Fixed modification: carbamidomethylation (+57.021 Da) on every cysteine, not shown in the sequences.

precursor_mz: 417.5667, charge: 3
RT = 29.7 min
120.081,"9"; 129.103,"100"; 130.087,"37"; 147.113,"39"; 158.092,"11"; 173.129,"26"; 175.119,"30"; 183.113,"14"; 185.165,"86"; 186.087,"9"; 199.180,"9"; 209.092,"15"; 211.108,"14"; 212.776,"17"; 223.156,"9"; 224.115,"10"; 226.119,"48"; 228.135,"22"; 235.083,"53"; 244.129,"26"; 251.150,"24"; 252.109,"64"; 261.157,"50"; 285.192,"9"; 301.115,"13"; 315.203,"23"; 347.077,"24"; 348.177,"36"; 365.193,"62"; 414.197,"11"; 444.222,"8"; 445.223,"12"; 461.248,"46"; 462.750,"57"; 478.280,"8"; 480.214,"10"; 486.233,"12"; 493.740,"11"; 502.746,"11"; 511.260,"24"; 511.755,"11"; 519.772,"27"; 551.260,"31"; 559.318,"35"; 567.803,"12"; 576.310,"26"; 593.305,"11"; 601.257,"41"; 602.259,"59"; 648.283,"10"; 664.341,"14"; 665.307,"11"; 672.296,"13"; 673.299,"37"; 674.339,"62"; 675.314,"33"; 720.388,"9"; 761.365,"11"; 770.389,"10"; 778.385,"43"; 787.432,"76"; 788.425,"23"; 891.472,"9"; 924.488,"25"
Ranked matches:
1) VLNHLDANLNK, very high
PTMs: none
Calculated mass: 1249.6779 Da
Intensity explained: 45%
Cleavages seen: 8 of 10
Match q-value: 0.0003
Matched peaks:
120.081,"9" (?); 129.103,"100" (y1-H2O); 130.087,"37" (y1-NH3); 147.113,"39" (y1); 158.092,"11" (?); 173.129,"26" (?); 175.119,"30" (?); 183.113,"14" (?); 185.165,"86" (a2); 186.087,"9" (?); 199.180,"9" (?); 209.092,"15" (?); 211.108,"14" (?); 212.776,"17" (?); 223.156,"9" (?); 224.115,"10" (?); 226.119,"48" (?); 228.135,"22" (?); 235.083,"53" (?); 244.129,"26" (y2-NH3); 251.150,"24" (?); 252.109,"64" (?); 261.157,"50" (y2); 285.192,"9" (?); 301.115,"13" (int. DAN); 315.203,"23" (?); 347.077,"24" (?); 348.177,"36" (?); 365.193,"62" (int. LNH); 414.197,"11" (int. LDAN); 444.222,"8" (?); 445.223,"12" (?); 461.248,"46" (?); 462.750,"57" (y8(2+)); 478.280,"8" (int. LNHL); 480.214,"10" (?); 486.233,"12" (?); 493.740,"11" (?); 502.746,"11" (?); 511.260,"24" (y9-NH3(2+)); 511.755,"11" (?); 519.772,"27" (y9(2+)); 551.260,"31" (?); 559.318,"35" (y5); 567.803,"12" (y10-NH3(2+)); 576.310,"26" (y10(2+)); 593.305,"11" (?); 601.257,"41" (?); 602.259,"59" (?); 648.283,"10" (?); 664.341,"14" (?); 665.307,"11" (?); 672.296,"13" (?); 673.299,"37" (?); 674.339,"62" (y6); 675.314,"33" (?); 720.388,"9" (?); 761.365,"11" (?); 770.389,"10" (y7-NH3); 778.385,"43" (?); 787.432,"76" (y7); 788.425,"23" (?); 891.472,"9" (?); 924.488,"25" (y8)

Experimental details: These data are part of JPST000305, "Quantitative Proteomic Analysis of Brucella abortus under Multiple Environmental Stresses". Biological source: Brucella abortus. Peptides were generated by digestion with trypsin. Spectrometer: Q Exactive.